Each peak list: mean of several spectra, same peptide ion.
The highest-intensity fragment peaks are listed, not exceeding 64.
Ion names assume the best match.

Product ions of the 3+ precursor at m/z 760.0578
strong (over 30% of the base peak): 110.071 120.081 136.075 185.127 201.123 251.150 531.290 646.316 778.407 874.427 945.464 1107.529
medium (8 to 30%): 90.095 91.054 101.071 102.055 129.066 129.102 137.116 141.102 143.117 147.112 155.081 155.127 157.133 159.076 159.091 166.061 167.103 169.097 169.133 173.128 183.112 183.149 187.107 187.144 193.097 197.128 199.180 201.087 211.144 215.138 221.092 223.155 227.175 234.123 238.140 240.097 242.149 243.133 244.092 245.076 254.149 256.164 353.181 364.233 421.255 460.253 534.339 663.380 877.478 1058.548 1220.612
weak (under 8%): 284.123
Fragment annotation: internal AG-CO = 101.071; imm(E) = 102.055; imm(H) = 110.071; imm(F) = 120.081; internal AG = 129.066; y1 = 185.127; internal LI-CO = 199.180; internal LE-CO = 215.138; a2 = 223.155; internal LI = 227.175; internal LE = 243.133; internal DAG = 244.092; internal ED = 245.076; b2 = 251.150; y2 = 256.164; b3 = 364.233; b4 = 421.255; y4 = 460.253; y5 = 531.290; b5 = 534.339; y6 = 646.316; b6 = 663.380; b7 = 778.407; y8 = 874.427; b8 = 877.478; y9 = 945.464; y10 = 1058.548; b10 = 1107.529; b11 = 1220.612
Best hit: LHIGLEDVDDLIADLDAGFAR[+10.0083] - confident
Molecular formula: C94[13C]6H158N22[15N]4O34
Theoretical neutral mass: 2277.1516 Da
Bonds covered: 16 of 20

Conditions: The sample was sourced from Escherichia coli. Fragmentation type: HCD.